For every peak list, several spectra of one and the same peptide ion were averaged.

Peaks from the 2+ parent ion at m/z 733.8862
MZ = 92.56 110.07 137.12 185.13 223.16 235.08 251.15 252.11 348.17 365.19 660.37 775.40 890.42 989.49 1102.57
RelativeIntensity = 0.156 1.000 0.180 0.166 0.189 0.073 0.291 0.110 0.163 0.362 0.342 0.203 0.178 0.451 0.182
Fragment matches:
185.13,y1
660.37,y5
775.40,y6
890.42,y7
989.49,y8
1102.57,y9
365.19,b3
348.17,b3-NH3
223.16,int HL-CO
251.15,int HL
252.11,int NH
110.07,imm H
Putative peptide: LNHLVDDK[Label:13C(6)15N(2)]MHAR[Label:13C(6)15N(4)]
Confidence: 99%
Alternative assignments: none
Modifications: a heavy SILAC label on K8 and a heavy SILAC label on R12; Formula: C49[13C]12H101N15[15N]6O18S; Calculated mass: 1465.7579 Da; Source protein: DNA-directed RNA polymerase subunit beta (rpoB, P0A8V2); Protein's organism: Escherichia coli; Order taken from the database: L1-H3, K8-A11

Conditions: The sample was taken from Escherichia coli. Fragmented by HCD.